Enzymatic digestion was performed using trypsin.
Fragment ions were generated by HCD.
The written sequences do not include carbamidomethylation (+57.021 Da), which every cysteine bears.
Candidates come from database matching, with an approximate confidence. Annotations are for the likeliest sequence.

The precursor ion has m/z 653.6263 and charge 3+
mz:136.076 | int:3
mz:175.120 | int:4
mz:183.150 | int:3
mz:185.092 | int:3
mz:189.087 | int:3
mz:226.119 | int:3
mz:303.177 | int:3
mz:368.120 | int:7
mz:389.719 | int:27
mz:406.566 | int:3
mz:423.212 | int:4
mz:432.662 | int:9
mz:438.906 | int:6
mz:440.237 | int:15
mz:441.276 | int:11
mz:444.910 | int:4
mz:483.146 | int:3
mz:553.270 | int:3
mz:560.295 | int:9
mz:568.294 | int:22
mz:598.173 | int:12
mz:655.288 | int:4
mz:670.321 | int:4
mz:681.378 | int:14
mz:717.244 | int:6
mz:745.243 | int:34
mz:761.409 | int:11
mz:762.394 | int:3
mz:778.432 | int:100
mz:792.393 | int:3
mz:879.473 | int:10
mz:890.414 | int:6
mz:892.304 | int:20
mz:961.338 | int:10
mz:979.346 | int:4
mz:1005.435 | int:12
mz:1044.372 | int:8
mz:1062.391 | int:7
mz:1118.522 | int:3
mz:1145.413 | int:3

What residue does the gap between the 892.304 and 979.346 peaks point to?
The residue matching the gap of 87.042 is serine (S), residue mass 87.032.

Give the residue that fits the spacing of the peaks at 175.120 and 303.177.
The gap is 128.057, which matches glutamine (Q), residue mass 128.059.

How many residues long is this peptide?
16 amino acid residues.

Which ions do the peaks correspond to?
175.120 is y1 | 189.087 is int. ST | 303.177 is y2 | 368.120 is b3 | 389.719 is y6^2+ | 423.212 is y3-NH3 | 440.237 is y3 | 483.146 is b4 | 568.294 is y4 | 598.173 is b5 | 681.378 is y5 | 717.244 is a6 | 745.243 is b6 | 761.409 is y6-NH3 | 778.432 is y6 | 879.473 is y7 | 892.304 is b7 | 961.338 is b8-H2O | 979.346 is b8

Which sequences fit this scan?
DDHDDFFSTTPLQHQR
P(correct): 99%

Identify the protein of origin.
Mis18-binding protein 1 (MIS18BP1, Q6P0N0), residues 984 to 999.

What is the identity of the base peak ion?
m/z: 778.432 | Ion: y6 | Description: the last 6 residues (PLQHQR), charge 1+

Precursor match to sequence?
The error is +0.8 ppm relative to the theoretical m/z of 653.6258.